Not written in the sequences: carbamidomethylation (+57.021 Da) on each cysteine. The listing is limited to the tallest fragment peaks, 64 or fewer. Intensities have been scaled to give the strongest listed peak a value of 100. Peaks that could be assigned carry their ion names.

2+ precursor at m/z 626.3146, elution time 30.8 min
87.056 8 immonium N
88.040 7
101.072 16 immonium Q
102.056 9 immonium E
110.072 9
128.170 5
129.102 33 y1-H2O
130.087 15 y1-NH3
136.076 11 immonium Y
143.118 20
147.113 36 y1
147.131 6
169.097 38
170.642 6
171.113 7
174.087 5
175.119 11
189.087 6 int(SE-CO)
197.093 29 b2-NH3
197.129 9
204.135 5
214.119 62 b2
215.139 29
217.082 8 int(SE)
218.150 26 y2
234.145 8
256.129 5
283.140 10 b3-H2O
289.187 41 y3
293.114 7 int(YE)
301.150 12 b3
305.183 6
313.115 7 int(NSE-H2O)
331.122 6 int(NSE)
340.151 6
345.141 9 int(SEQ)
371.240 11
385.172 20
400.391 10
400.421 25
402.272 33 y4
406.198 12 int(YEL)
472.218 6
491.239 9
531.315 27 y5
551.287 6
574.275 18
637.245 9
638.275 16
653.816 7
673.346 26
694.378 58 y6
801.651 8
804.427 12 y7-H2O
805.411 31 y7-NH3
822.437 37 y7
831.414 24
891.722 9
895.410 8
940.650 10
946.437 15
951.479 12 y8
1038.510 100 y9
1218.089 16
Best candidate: VNSEQYELAAK (0.99)
Calculated monoisotopic mass: 1250.6143 Da
Bond coverage: 9 of 10
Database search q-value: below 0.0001
Protein match: Tropomyosin, putative (G4LV43)
Position in protein: 39-49
Taxon: Schistosoma mansoni
Order not fixed by the main ion series: V1-N2

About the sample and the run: Taxon: Schistosoma mansoni. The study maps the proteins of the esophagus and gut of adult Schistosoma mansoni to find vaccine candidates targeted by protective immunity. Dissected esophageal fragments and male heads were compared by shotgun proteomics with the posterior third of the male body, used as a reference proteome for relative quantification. Sample details: material: esophageal fragment; time: adult, 45 days after mouse infection. Digested with trypsin.